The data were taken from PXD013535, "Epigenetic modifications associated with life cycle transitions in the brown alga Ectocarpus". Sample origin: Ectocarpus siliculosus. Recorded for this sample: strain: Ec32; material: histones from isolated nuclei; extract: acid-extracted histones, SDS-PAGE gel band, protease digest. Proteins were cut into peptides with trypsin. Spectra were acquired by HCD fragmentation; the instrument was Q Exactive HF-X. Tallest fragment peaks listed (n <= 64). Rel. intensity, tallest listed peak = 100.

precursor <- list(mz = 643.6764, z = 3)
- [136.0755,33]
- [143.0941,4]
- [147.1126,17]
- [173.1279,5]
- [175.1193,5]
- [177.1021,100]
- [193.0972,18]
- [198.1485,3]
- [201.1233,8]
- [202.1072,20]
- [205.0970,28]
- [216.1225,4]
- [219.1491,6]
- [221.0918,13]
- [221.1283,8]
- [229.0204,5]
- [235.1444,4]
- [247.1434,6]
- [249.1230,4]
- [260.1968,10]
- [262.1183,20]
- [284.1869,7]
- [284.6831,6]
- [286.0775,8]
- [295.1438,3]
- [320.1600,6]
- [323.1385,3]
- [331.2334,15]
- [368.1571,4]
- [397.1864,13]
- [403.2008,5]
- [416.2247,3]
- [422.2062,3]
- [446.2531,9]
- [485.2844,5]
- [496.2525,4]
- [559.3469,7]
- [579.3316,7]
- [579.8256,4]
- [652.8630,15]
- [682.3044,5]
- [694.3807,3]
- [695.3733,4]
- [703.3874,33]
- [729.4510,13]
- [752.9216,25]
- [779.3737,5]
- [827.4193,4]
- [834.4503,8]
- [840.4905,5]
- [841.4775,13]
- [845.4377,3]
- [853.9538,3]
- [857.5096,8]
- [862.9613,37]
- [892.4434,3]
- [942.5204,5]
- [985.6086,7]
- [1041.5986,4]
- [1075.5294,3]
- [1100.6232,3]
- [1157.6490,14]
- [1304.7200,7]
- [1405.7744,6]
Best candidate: GFGYVTFGDKQGLLDALK [firm]
Mods: none
Chemical formula: C90H137N21O26
Mass error: +1.6 ppm
Matched intensity: 73%
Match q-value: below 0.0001
Protein: Eukaryotic initiation factor 4B (EIF4B, D7FML6)
Protein positions: 182-199
Neutral mass: 1928.007 Da
What each peak is: immonium Y = 136.0755, y1 = 147.1126, internal VT-CO = 173.1279, a2 = 177.1021, internal GY-CO = 193.0972, internal VT = 201.1233, b2 = 205.0970, internal GY = 221.0918, internal TF-CO = 221.1283, internal TF = 249.1230, y2 = 260.1968, b3 = 262.1183, internal GYV = 320.1600, y3 = 331.2334, internal FGY = 368.1571, y5 = 559.3469, y11(2+) = 579.3316, y12(2+) = 652.8630, y13-H2O(2+) = 694.3807, y13(2+) = 703.3874, y7 = 729.4510, y14(2+) = 752.9216, y15(2+) = 834.4503, y8-NH3 = 840.4905, y16-H2O(2+) = 853.9538, y8 = 857.5096, y16(2+) = 862.9613, y9 = 985.6086, y10 = 1100.6232, y11 = 1157.6490, y12 = 1304.7200, y13 = 1405.7744